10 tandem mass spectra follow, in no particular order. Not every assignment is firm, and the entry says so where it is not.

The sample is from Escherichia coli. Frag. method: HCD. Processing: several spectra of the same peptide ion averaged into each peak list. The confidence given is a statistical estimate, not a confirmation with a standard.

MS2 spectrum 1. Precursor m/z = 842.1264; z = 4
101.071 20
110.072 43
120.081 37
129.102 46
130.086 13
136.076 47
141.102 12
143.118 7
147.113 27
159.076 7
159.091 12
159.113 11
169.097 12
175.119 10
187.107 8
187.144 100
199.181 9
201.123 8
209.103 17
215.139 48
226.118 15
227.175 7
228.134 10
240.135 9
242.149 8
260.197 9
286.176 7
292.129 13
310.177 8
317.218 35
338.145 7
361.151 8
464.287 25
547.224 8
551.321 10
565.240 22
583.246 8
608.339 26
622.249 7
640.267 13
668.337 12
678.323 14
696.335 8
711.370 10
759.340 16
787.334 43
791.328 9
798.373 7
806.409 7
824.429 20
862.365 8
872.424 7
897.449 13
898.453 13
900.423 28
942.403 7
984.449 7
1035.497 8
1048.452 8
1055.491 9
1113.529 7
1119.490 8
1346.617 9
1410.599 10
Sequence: AHEGSTGFIPAGMDGN[Deamidated]AEVIGAYAWAHEM[Oxidation]SSGK
Confidence: 0.90
PTMs: deamidation on N16 and oxidation on M29 | Cleavages seen: 12 of 32
Fragment annotation: 110.072 -> Imm-H | 120.081 -> Imm-F | 129.102 -> y1-H2O | 130.086 -> y1-NH3 | 136.076 -> Imm-Y | 147.113 -> y1 | 159.091 -> Imm-W | 187.107 -> y2-NH3 | 209.103 -> b2 | 226.118 -> int PAG | 242.149 -> int IGA | 292.129 -> b6(2+) | 338.145 -> b3 | 565.240 -> b6-H2O | 583.246 -> b6 | 622.249 -> b7-H2O | 640.267 -> b7 | 759.340 -> a8 | 787.334 -> b8 | 791.328 -> y7 | 798.373 -> y8-CH4SO | 862.365 -> y8 | 872.424 -> a9 | 900.423 -> b9 | 984.449 -> y9-CH4SO | 1048.452 -> y9 | 1055.491 -> y10-CH4SO | 1119.490 -> y10 | 1346.617 -> y13-CH4SO | 1410.599 -> y13

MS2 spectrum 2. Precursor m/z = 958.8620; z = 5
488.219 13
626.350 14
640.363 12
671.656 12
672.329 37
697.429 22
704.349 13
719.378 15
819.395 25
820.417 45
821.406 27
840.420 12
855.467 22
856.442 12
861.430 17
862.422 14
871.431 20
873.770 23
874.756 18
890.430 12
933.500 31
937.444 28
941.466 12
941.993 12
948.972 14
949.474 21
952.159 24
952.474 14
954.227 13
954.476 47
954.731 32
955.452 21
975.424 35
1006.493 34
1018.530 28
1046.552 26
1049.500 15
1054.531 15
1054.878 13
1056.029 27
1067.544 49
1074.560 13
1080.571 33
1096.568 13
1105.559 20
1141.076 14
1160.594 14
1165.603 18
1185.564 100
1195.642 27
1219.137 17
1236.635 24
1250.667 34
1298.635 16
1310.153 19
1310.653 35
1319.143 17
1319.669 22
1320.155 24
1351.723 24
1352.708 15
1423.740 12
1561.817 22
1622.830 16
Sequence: AFLC[Carbamidomethyl]GGEFHASNAIFKPIDFQQTLNN[Deamidated]FC[Carbamidomethyl]PDIAFYSAAGVHVSK
Confidence: 0.25
Alternatives: AFLC[Carbamidomethyl]GGEFHASNAIFKPIDFQQTLN[Deamidated]NFC[Carbamidomethyl]PDIAFYSAAGVHVSK (prob. 0.20); AFLC[Carbamidomethyl]GGEFHASN[Deamidated]AIFKPIDFQQTLNNFC[Carbamidomethyl]PDIAFYSAAGVHVSK (prob. 0.15)
These differ only in where the modification sits.
Fragment annotation, assuming the first: 626.350 -> y6 | 697.429 -> y7 | 855.467 -> y9 | 861.430 -> y16(2+) | 955.452 -> precursor-NH3(5+) | 1018.530 -> y10 | 1049.500 -> y19(2+) | 1165.603 -> y11 | 1185.564 -> b31(3+) | 1236.635 -> y12 | 1352.708 -> y36(3+) | 1561.817 -> y15

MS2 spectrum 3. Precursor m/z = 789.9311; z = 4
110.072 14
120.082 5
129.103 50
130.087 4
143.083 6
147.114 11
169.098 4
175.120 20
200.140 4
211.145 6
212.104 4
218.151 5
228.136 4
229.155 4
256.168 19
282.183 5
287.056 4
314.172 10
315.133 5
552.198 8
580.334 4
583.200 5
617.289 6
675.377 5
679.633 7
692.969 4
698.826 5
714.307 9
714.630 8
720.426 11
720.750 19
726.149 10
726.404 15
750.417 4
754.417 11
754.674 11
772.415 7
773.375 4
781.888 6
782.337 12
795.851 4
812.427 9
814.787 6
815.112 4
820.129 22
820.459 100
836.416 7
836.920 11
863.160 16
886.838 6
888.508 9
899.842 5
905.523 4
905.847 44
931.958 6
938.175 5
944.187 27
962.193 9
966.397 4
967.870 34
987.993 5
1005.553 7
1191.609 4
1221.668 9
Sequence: AAIADGAKPSDLN[Deamidated]RPGHVFPLRAQAGGVLTR
Confidence: 0.90
PTMs: deamidation on N13 | Cleavages seen: 11 of 30
Fragment annotation: 110.072 -> Imm-H | 120.082 -> Imm-F | 143.083 -> b2 | 175.120 -> y1 | 200.140 -> int AK | 211.145 -> int PL | 256.168 -> b3 | 315.133 -> int ADGA | 720.750 -> y20(3+) | 726.149 -> y28(4+) | 726.404 -> y28(4+) M+1 | 754.417 -> y29(4+) | 754.674 -> y29(4+) M+1 | 820.459 -> y23(3+) | 836.920 -> b17(2+) | 863.160 -> y24(3+) | 886.838 -> y25(3+) | 888.508 -> y17(2+) | 905.847 -> y26(3+) | 944.187 -> y27(3+) | 967.870 -> y28(3+) | 1005.553 -> y29(3+) | 1221.668 -> y23-NH3(2+)

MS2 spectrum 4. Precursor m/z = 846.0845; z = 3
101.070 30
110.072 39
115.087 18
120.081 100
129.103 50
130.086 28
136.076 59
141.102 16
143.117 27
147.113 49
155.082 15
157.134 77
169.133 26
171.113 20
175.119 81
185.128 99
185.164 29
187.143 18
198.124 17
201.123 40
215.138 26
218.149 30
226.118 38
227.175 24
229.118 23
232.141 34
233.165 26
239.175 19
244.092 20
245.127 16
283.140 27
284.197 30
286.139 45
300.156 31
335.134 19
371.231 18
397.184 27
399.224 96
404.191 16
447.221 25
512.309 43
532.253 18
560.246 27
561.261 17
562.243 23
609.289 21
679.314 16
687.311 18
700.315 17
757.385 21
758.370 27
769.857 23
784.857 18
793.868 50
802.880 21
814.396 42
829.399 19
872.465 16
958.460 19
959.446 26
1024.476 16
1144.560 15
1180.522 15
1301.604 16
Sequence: ALVDIVPQGNYFLM[Oxidation]GGSPVDNN[Deamidated]AK
Confidence: 0.65
Alternatives: ALVDIVPQGNYFLM[Oxidation]GGSPVDN[Deamidated]NAK (prob. 0.25)
These differ only in where the modification sits.
Fragment annotation, assuming the first: 101.070 -> Imm-Q | 120.081 -> Imm-F | 129.103 -> y1-H2O | 130.086 -> y1-NH3 | 136.076 -> Imm-Y | 147.113 -> y1 | 157.134 -> a2 | 185.128 -> b2 | 201.123 -> y2-NH3 | 218.149 -> y2 | 283.140 -> int PQG | 284.197 -> b3 | 335.134 -> int GNY | 371.231 -> a4 | 397.184 -> int PQGN | 399.224 -> b4 | 447.221 -> y4 | 512.309 -> b5 | 560.246 -> int PQGNY | 562.243 -> y5 | 758.370 -> y7 | 959.446 -> y10

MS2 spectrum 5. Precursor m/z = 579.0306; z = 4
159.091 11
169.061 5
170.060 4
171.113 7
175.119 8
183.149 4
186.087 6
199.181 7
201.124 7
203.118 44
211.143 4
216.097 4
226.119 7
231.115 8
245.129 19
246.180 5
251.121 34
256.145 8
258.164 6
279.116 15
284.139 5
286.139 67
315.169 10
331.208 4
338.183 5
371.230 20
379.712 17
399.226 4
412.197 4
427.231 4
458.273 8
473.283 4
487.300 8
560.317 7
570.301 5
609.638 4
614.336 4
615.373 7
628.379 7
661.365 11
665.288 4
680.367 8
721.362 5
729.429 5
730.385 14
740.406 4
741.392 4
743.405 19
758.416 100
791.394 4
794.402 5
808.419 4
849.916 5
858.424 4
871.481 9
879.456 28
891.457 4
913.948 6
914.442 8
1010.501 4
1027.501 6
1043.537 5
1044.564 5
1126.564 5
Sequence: AN[Deamidated]PWQQFAETHNKGDRVEGK
Confidence: 0.50
Alternatives: ANPWQQFAETHN[Deamidated]KGDRVEGK (prob. 0.10)
These differ only in where the modification sits.
Fragment annotation, assuming the first: 159.091 -> Imm-W | 169.061 -> b2-H2O | 315.169 -> y3-H2O | 570.301 -> y10(2+) | 794.402 -> y14(2+) | 849.916 -> y15-NH3(2+) | 858.424 -> y15(2+) | 871.481 -> y8-NH3 | 913.948 -> y16-NH3(2+) | 914.442 -> y16-NH3(2+) M+1

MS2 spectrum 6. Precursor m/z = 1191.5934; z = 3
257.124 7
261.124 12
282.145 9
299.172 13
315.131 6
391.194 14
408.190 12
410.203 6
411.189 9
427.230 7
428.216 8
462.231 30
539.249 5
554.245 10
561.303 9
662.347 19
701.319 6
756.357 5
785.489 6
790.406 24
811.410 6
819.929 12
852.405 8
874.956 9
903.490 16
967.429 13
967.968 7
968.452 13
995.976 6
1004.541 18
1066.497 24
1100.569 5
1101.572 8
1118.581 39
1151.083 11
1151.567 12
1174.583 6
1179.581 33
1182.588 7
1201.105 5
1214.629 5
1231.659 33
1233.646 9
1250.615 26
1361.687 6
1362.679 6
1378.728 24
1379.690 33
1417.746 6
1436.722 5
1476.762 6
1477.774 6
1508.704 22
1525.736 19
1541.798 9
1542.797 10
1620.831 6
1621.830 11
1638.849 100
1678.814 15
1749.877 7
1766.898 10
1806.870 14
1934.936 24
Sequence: ANELTWHDVLAEEK[Acetyl]QQPYFLNTLQTVASER
Confidence: 0.99
PTMs: acetylation on K14 | Cleavages seen: 22 of 29
Fragment annotation: 257.124 -> int QQ | 261.124 -> int PY | 299.172 -> int K[Acetyl]Q | 315.131 -> b3 | 391.194 -> y3 | 408.190 -> int PYF | 410.203 -> b4-H2O | 411.189 -> b4-NH3 | 427.230 -> int K[Acetyl]QQ | 428.216 -> b4 | 462.231 -> y4 | 561.303 -> y5 | 662.347 -> y6 | 790.406 -> y7 | 811.410 -> y14-NH3(2+) | 819.929 -> y14(2+) | 852.405 -> b7 | 874.956 -> y15-H2O(2+) | 903.490 -> y8 | 967.429 -> b8 | 967.968 -> b16(2+) | 1004.541 -> y9 | 1066.497 -> b9 | 1100.569 -> y10-H2O | 1118.581 -> y10 | 1179.581 -> b10 | 1214.629 -> y11-NH3 | 1231.659 -> y11 | 1250.615 -> b11 | 1378.728 -> y12 | 1508.704 -> b13 | 1541.798 -> y13 | 1542.797 -> y13 M+1 | 1620.831 -> y14-H2O | 1621.830 -> y14-NH3 | 1638.849 -> y14 | 1678.814 -> b14 | 1749.877 -> y15-NH3 | 1766.898 -> y15 | 1806.870 -> b15 | 1934.936 -> b16

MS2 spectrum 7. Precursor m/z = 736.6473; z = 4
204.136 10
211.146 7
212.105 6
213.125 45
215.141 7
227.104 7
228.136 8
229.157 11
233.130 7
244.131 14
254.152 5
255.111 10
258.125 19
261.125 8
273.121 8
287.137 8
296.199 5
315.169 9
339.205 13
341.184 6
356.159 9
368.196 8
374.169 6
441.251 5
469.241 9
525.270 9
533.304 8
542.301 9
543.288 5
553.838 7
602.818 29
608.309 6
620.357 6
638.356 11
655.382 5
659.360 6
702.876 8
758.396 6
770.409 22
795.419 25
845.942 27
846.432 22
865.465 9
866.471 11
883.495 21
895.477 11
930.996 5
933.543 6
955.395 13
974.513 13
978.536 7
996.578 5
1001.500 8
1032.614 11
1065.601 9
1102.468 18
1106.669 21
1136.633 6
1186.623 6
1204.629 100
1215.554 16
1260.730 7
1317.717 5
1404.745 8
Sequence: AGVSNLLDILSAVTGQSIPELEKQFEGK
Confidence: 0.99
PTMs: none | Cleavages seen: 17 of 27
Fragment annotation: 204.136 -> y2 | 211.146 -> int IP | 227.104 -> int PE | 228.136 -> b3 | 244.131 -> int GVS | 255.111 -> int GQS-H2O | 273.121 -> int GQS | 287.137 -> int TGQ | 315.169 -> b4 | 374.169 -> int TGQS | 525.270 -> b6-NH3 | 542.301 -> b6 | 602.818 -> y10(2+) | 608.309 -> y5 | 638.356 -> b7-NH3 | 655.382 -> b7 | 659.360 -> y11(2+) | 702.876 -> y12(2+) | 758.396 -> y13-NH3(2+) | 770.409 -> b8 | 795.419 -> y14(2+) | 845.942 -> y15(2+) | 846.432 -> y15(2+) M+1 | 866.471 -> b9-NH3 | 883.495 -> b9 | 895.477 -> y16(2+) | 930.996 -> y17(2+) | 974.513 -> y18(2+) | 978.536 -> y8 | 996.578 -> b10 | 1065.601 -> b11-H2O | 1136.633 -> b12-H2O | 1186.623 -> y10-H2O | 1204.629 -> y10 | 1317.717 -> y11 | 1404.745 -> y12

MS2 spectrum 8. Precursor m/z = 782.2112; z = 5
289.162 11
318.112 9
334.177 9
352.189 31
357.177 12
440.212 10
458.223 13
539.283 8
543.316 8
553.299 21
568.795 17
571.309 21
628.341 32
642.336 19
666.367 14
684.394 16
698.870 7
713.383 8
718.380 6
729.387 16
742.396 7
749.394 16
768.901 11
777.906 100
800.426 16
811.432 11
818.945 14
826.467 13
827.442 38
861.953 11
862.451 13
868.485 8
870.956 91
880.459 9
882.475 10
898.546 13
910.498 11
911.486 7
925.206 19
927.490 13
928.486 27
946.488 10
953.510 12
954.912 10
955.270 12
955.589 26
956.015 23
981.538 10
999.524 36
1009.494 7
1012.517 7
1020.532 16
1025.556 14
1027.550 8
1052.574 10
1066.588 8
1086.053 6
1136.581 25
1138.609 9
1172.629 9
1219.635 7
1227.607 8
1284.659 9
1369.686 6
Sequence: AGIDTIIAAGSKPGVIGDVMEGISVGTLFHAQ[Deamidated]ATPLENR
Confidence: 0.90
PTMs: deamidation on Q32 | Cleavages seen: 11 of 38
Fragment annotation: 289.162 -> y2 | 318.112 -> int MEG | 357.177 -> b4 | 440.212 -> b5-H2O | 458.223 -> b5 | 539.283 -> int PGVIGD | 543.316 -> a6 | 553.299 -> b6-H2O | 571.309 -> b6 | 628.341 -> y5 | 684.394 -> b7 | 729.387 -> y6 | 800.426 -> y7 | 818.945 -> b18(2+) | 826.467 -> b9 | 862.451 -> y16-H2O(2+) | 868.485 -> b19(2+) | 1012.517 -> y19-NH3(2+)

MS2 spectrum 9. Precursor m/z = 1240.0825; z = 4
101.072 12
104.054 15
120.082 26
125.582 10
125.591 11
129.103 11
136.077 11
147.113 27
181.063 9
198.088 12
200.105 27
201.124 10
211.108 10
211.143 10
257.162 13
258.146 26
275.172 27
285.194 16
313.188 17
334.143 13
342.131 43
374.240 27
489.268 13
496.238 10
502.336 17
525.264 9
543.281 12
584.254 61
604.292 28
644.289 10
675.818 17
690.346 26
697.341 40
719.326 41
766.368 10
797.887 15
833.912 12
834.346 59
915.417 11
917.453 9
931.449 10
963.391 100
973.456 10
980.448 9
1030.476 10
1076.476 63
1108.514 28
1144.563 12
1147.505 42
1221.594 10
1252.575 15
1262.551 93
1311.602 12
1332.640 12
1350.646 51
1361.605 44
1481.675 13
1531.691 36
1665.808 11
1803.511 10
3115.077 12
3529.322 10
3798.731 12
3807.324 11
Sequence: AAGITEFSTTELEM[Oxidation]IAQSEVELSPEDLEIFEGLVDALEDDDDVQK
Confidence: 0.90
PTMs: oxidation on M14 | Cleavages seen: 21 of 44
Fragment annotation: 101.072 -> Imm-Q | 104.054 -> Imm-M | 120.082 -> Imm-F | 129.103 -> y1-H2O | 147.113 -> y1 | 200.105 -> b3 | 201.124 -> int LS | 257.162 -> y2-H2O | 258.146 -> y2-NH3 | 275.172 -> y2 | 285.194 -> a4 | 313.188 -> b4 | 334.143 -> int FEG | 342.131 -> int PED | 374.240 -> y3 | 489.268 -> y4 | 525.264 -> b6-H2O | 543.281 -> b6 | 584.254 -> int PEDLE | 604.292 -> y5 | 690.346 -> b7 | 697.341 -> int PEDLEI | 719.326 -> y6 | 766.368 -> y14(2+) | 834.346 -> y7 | 963.391 -> y8 | 1076.476 -> y9 | 1108.514 -> b11 | 1147.505 -> y10 | 1221.594 -> b12 | 1252.575 -> y22(2+) | 1262.551 -> y11 | 1332.640 -> b13-H2O | 1350.646 -> b13 | 1361.605 -> y12 | 1531.691 -> y14

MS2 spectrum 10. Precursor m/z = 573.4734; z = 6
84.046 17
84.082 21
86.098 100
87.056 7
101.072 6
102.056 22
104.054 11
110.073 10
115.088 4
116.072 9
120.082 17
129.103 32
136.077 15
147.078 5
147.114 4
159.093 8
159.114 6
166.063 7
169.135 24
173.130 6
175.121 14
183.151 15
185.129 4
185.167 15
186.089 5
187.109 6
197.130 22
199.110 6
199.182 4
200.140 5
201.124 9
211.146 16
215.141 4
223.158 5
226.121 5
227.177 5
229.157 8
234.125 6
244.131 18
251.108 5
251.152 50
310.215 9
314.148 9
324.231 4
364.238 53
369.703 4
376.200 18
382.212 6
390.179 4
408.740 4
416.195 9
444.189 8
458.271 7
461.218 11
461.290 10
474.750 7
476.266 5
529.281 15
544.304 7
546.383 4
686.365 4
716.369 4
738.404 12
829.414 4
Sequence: AKPVLLEPIMKVEVETPEEN[Deamidated]TGDVIGDLSRR
Confidence: 0.60
Fragment annotation: 84.046 -> Imm-E-H2O | 84.082 -> Imm-K-NH3 | 86.098 -> Imm-L/I | 102.056 -> Imm-E | 104.054 -> Imm-M | 175.121 -> y1 | 200.140 -> b2 | 201.124 -> y3-NH3(2+) | 310.215 -> int PVL | 408.740 -> y7(2+) | 458.271 -> y8(2+) | 544.304 -> y10(2+) | 686.365 -> y6-NH3